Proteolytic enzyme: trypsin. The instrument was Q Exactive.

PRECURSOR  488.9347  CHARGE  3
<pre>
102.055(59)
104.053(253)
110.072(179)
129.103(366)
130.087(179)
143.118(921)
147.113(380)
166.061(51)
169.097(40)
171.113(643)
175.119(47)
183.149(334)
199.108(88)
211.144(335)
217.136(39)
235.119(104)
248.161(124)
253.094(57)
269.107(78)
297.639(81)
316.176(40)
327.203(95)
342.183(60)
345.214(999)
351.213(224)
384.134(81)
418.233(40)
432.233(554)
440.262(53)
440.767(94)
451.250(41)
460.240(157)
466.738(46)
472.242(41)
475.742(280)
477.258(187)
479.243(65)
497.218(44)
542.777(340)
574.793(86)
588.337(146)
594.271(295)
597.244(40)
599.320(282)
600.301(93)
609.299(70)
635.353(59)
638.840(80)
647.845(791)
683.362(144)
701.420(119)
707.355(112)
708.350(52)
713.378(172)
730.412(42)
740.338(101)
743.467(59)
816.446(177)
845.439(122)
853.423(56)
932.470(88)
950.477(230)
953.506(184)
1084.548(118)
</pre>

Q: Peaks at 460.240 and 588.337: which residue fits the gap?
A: The spacing comes out at 128.097. That corresponds to lysine (K), residue mass 128.095.

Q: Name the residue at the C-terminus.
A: Residue: lysine (K).

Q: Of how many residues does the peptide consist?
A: Number of residues: 13.

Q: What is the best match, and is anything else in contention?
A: VAPLMHDIKDPTK (confidence 99%)

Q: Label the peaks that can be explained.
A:
345.214 → y(3)
143.118 → a(2)
647.845 → y(11)++
171.113 → b(2)
432.233 → y(11)+++
147.113 → y(1)
129.103 → y(1)-H2O
542.777 → y(9)++
211.144 → internal PL
183.149 → internal PL-CO
594.271 → internal PLMHD
599.320 → y(10)++
104.053 → Imm-M
351.213 → y(6)++
477.258 → y(8)++
953.506 → y(8)
130.087 → y(1)-NH3
110.072 → Imm-H
816.446 → y(7)
460.240 → y(4)
588.337 → y(5)
683.362 → y(12)++
248.161 → y(2)
701.420 → y(6)
1084.548 → y(9)
707.355 → internal PLMHDI
327.203 → y(3)-H2O
199.108 → internal PT
384.134 → internal MHD
638.840 → y(11)-H2O++
269.107 → internal MH
479.243 → internal PLMH
342.183 → internal PLM
253.094 → internal HD
708.350 → internal PLMHDI isotope
497.218 → internal LMHD
472.242 → internal DIKD
169.097 → internal AP
316.176 → b(6)-H2O++